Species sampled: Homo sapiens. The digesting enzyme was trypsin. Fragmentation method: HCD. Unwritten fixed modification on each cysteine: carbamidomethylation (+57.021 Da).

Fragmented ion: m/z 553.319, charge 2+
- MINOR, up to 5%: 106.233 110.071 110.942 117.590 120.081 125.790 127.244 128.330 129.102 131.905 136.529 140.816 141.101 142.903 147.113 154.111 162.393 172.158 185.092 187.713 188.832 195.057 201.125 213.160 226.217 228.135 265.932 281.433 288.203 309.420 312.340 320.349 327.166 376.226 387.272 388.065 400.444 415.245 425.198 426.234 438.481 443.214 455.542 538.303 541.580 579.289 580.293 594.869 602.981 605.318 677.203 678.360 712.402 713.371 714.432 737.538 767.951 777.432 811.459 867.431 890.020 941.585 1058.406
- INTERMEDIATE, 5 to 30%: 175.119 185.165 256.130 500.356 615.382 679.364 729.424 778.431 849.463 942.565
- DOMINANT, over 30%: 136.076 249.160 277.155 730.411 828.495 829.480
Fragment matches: imm Y at 136.076, y1 at 175.119, int. LV-CO at 185.165, int. LV at 213.160, a2 at 249.160, b2 at 277.155, y2 at 288.203, b3 at 376.226, y3 at 387.272, y7^2 at 415.245, int. LVN(deam)D at 443.214, y4 at 500.356, y5 at 615.382, y6-H2O at 712.402, y6 at 730.411, y7 at 829.480, y8 at 942.565
Leading candidate: YLVN(deam)DLVLR (secure, 99%)
Modifications: deamidation on N4 | Formula: C51H84N12O15 | Intensity explained: 72% | From protein: Cholesterol side-chain cleavage enzyme, mitochondrial (CYP11A1, P05108) | Residues the ladder does not order: none